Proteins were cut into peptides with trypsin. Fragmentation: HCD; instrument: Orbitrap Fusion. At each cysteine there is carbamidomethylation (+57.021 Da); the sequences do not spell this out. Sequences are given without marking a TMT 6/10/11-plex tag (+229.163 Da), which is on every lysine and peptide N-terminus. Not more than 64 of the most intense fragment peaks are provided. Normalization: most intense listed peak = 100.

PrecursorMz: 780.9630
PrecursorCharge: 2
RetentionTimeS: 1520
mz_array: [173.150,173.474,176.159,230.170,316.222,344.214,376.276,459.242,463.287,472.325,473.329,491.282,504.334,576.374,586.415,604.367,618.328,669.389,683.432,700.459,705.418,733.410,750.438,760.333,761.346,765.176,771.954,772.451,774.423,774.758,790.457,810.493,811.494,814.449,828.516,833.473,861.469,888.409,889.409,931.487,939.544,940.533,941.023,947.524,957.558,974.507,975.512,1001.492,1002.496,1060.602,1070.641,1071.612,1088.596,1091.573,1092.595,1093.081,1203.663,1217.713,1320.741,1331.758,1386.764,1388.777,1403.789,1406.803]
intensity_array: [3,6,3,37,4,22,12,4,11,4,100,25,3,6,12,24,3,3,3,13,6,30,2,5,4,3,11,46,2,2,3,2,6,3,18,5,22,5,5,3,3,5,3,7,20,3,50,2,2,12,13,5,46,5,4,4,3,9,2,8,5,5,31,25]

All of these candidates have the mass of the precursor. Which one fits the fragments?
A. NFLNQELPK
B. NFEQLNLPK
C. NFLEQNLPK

C = NFLEQNLPK. Matching the b and y ions to the spectrum gives 11 for A, 11 for B and 15 for C.

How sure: 99%
Peak labels:
m/z 230.17: intact tag
m/z 316.22: a1
m/z 344.21: b1
m/z 376.28: y1
m/z 463.29: a2
m/z 473.33: y2
m/z 491.28: b2
m/z 576.37: a3
m/z 586.42: y3
m/z 604.37: b3
m/z 683.43: y4-NH3
m/z 700.46: y4
m/z 705.42: a4
m/z 733.41: b4
m/z 771.95: precursor-H2O 2+
m/z 772.45: precursor-NH3 2+
m/z 811.49: y5-NH3
m/z 828.52: y5
m/z 833.47: a5
m/z 861.47: b5
m/z 939.54: y6-H2O
m/z 940.53: y6-NH3
m/z 957.56: y6
m/z 975.51: b6
m/z 1060.60: a7
m/z 1070.64: y7
m/z 1088.60: b7
m/z 1217.71: y8